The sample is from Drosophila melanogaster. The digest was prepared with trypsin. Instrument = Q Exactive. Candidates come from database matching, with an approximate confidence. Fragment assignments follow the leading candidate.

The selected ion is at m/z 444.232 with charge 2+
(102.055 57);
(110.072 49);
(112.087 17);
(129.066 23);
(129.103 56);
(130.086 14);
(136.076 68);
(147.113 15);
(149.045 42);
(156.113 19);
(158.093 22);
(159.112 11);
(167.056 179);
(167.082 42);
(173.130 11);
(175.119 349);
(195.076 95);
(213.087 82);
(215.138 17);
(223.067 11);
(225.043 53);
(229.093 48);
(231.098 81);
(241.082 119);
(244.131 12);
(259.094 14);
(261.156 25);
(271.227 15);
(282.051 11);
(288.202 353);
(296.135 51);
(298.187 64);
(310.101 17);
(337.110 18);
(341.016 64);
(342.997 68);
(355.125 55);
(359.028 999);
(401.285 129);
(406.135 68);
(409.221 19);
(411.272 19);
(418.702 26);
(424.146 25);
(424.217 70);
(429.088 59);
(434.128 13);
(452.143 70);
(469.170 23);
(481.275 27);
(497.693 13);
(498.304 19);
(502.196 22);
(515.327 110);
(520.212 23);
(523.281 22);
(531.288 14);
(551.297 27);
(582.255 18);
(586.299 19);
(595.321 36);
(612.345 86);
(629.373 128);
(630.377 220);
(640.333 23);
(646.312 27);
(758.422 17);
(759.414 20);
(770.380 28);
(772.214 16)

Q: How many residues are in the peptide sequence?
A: Residues: 7.

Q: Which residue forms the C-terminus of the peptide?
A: Arginine (R)

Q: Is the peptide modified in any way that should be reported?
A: No, nothing to report.

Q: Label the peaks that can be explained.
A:
175.119  y1
288.202  y2
401.285  y3
515.327  y4
629.373  y5
758.422  y6
259.094  b2
158.093  y1-NH3
498.304  y4-NH3
612.345  y5-NH3
241.082  b2-H2O
355.125  b3-H2O
469.170  b4-H2O
582.255  b5-H2O
102.055  a1
231.098  a2
112.087  immonium R-NH3

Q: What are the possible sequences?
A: {"EENNILR": "99%"}

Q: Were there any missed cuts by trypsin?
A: The peptide contains none.

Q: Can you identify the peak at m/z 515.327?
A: The ion y4 accounts for m/z 515.327: the last 4 residues (NILR), charge 1+.